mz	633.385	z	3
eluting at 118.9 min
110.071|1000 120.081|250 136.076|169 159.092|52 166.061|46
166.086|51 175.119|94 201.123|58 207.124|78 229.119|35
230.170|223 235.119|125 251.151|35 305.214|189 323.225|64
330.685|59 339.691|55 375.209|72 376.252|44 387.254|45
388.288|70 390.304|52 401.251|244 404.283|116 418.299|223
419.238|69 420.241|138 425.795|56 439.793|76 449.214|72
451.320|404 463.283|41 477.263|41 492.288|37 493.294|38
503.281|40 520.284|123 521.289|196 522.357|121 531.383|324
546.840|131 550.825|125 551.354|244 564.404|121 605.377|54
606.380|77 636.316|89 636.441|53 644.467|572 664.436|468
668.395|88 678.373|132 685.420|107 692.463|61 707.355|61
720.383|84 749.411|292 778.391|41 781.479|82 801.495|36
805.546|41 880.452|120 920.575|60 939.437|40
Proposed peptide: (+304.21)-VFLHLADIYAK(+304.21)
Assignment confidence: 99%
Mods: a TMTpro tag on the N-terminus and a TMTpro tag on K11; Molecular formula: C79[13C]14H146N16[15N]4O21; Theoretical neutral mass: 1897.1323 Da; Share of listed intensity explained: 46%; Bond coverage: 8 of 10; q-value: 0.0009; Source protein: Protein RRP5 homolog (PDCD11, Q14690); Location: 1693-1703; Observed mass: 1897.133 Da; Residues whose order the peaks leave open: L5-D7
Fragment annotation: H immonium at 110.07, F immonium at 120.08, Y immonium at 136.08, internal-DI-CO at 201.12, internal-DI at 229.12, internal-LH at 251.15, cleaved tag at 305.21, b4++ at 401.25, b1 at 404.28, y1 at 451.32, y2 at 522.36, b7++ at 550.83, b2 at 551.35, a3 at 636.44, b3 at 664.44, y3-NH3 at 668.40, y3 at 685.42, y4-NH3 at 781.48, b4 at 801.50

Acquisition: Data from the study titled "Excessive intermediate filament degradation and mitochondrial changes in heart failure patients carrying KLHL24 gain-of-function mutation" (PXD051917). The material is from Homo sapiens. The enzyme used for digestion was trypsin. Fragmentation: HCD; instrument: Orbitrap Exploris 480.